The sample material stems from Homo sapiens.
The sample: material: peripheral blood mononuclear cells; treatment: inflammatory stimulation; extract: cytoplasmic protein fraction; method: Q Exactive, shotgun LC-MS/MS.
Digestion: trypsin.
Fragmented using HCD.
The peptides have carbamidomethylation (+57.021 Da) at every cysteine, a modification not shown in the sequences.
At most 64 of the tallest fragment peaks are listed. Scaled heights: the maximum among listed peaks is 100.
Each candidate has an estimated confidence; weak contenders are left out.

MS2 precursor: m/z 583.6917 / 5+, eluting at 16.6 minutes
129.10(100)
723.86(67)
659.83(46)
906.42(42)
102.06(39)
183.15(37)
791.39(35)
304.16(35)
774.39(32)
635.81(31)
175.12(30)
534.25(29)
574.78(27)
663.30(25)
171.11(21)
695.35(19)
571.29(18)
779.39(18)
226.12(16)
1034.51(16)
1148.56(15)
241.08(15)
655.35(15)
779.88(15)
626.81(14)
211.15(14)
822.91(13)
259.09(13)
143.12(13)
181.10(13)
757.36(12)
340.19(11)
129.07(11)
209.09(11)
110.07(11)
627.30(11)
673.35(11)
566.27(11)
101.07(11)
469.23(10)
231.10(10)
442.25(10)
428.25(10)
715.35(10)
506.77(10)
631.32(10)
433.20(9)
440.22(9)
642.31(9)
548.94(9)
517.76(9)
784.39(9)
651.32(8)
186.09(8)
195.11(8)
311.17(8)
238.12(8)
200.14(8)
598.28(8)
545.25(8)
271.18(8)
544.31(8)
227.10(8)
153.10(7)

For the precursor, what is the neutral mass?
By the relation M = (m/z − 1.00728) × 5, M is 2913.422 Da.

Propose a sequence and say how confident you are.
KAESKEPIEEEPTGAGLNKDKETEER [almost certain, 99%]

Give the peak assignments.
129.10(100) [unknown]
723.86(67) [y13(2+)]
659.83(46) [y11(2+)]
906.42(42) [y7]
102.06(39) [immonium E]
183.15(37) [int PI-CO]
791.39(35) [y6]
304.16(35) [y2]
774.39(32) [y14(2+)]
635.81(31) [b11(2+)]
175.12(30) [y1]
534.25(29) [y4]
574.78(27) [y9(2+)]
663.30(25) [y5]
171.11(21) [int GL]
695.35(19) [y12(2+)]
571.29(18) [b10(2+)]
779.39(18) [unknown]
226.12(16) [unknown]
1034.51(16) [y8]
1148.56(15) [y9]
241.08(15) [int EE-H2O]
655.35(15) [b6-H2O]
779.88(15) [unknown]
626.81(14) [b11-H2O(2+)]
211.15(14) [int PI]
822.91(13) [y15(2+)]
259.09(13) [int EE]
143.12(13) [int GL-CO]
181.10(13) [unknown]
757.36(12) [unknown]
340.19(11) [int EPI]
129.07(11) [int GA]
209.09(11) [int EP-H2O]
110.07(11) [unknown]
627.30(11) [b11-NH3(2+)]
673.35(11) [b6]
566.27(11) [y9-NH3(2+)]
101.07(11) [int GA-CO]
469.23(10) [int EPIE]
231.10(10) [int ET]
442.25(10) [b8(2+)]
428.25(10) [unknown]
715.35(10) [y13-NH3(2+)]
506.77(10) [b9(2+)]
631.32(10) [y10(2+)]
433.20(9) [y3]
440.22(9) [y11(3+)]
642.31(9) [unknown]
548.94(9) [y15(3+)]
517.76(9) [y8(2+)]
784.39(9) [unknown]
651.32(8) [y11-NH3(2+)]
186.09(8) [int GAG]
195.11(8) [unknown]
311.17(8) [b3-H2O]
238.12(8) [unknown]
200.14(8) [b2]
598.28(8) [int PIEEE]
545.25(8) [unknown]
271.18(8) [unknown]
544.31(8) [b5]
227.10(8) [int EP]
153.10(7) [unknown]

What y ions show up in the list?
y1, y2, y3, y4, y5, y6, y7, y8, y9, y10, y11, y12, y13, y14 and y15.